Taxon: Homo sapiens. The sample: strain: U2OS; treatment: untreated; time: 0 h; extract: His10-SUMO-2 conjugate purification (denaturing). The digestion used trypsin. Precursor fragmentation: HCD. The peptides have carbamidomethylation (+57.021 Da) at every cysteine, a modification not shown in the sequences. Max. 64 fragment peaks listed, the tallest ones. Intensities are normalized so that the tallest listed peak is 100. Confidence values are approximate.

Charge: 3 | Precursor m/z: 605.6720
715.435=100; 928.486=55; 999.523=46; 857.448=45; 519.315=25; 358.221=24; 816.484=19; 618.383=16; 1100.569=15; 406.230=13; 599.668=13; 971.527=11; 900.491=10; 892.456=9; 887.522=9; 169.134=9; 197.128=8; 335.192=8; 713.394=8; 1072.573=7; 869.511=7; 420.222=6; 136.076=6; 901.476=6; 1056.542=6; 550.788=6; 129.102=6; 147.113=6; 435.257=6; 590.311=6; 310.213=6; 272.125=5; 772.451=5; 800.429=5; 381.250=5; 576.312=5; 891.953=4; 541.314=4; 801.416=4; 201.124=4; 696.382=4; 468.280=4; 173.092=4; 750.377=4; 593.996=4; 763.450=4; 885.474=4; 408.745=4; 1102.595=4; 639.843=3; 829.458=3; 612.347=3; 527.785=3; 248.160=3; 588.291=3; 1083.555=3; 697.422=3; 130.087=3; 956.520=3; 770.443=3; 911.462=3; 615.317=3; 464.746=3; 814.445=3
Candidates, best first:
1) (+43.01)-DLIRATSGAATPVIASTK (99%)
Elemental formula: C77H135N23O27
Taxon: Homo sapiens
Measured neutral mass: 1813.994 Da
Order not fixed by the main ion series: D1-L2, I3-R4
Assignments: 129.10 y1-H2O+ | 130.09 y1-NH3+ | 147.11 y1+ | 169.13 internal-PV-CO | 173.09 internal-AT | 197.13 internal-PV | 248.16 y2+ | 272.13 b2+ | 310.21 internal-PVI | 335.19 y3+ | 358.22 y7++ | 381.25 internal-PVIA | 406.23 y4+ | 408.75 y8++ | 420.22 b8-H2O++ | 435.26 y9-H2O++ | 464.75 b9++ | 468.28 internal-PVIAS | 519.32 y5+ | 541.31 b4+ | 550.79 b11++ | 590.31 b12-H2O++ | 599.67 prec-H2O+++ | 612.35 b5+ | 618.38 y6+ | 639.84 b13-H2O++ | 696.38 b14-H2O++ | 697.42 y7-H2O+ | 713.39 b6+ | 715.44 y7+ | 772.45 y16++ | 800.43 b7+ | 816.48 y8+ | 829.46 a8+ | 857.45 b8+ | 869.51 y9-H2O+ | 887.52 y9+ | 900.49 a9+ | 911.46 b9-NH3+ | 928.49 b9+ | 971.53 a10+ | 999.52 b10+ | 1072.57 a11+ | 1100.57 b11+